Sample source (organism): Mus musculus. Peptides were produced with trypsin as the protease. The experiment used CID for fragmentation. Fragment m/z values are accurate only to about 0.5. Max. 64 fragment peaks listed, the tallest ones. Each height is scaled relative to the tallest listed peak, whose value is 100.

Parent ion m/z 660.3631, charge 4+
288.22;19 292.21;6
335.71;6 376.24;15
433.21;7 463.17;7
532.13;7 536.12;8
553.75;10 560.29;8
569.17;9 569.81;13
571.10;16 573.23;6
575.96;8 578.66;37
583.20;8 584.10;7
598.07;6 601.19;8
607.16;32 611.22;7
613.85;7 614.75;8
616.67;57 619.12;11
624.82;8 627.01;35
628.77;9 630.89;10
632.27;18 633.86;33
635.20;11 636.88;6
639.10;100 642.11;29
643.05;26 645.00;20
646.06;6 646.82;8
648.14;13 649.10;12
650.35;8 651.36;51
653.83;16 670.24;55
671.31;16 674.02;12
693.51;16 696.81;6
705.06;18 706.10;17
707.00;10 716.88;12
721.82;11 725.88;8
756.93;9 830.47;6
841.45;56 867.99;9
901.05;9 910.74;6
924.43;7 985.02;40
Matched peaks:
y2	288.22
y4	532.13
b3	571.10
y5-H2O or y13+++	601.19
y5	619.12
b8++	627.01
y10++	645.00
b4	670.24
b4 isotope	671.31
y11++	693.51
b11++	830.47
y13++	901.05
y15++	985.02
Possible peptides:
* [TMT6plex]-VELVPAGK[TMT6plex]PFYC[Carbamidomethyl]LSSEDLR - 99%
Monoisotopic mass: 2637.4242 Da
Mass error: -0.3 ppm
Cleavages seen: 9 of 18
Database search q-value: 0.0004
From protein: Activin receptor type-1B (Acvr1b, Q61271)
Location: 73-91
Protein's organism: Mus musculus
Order taken from the database: V1-L3, P5-A6, G7-K8, F10-Y11, C12-S14, E16-D17, L18-R19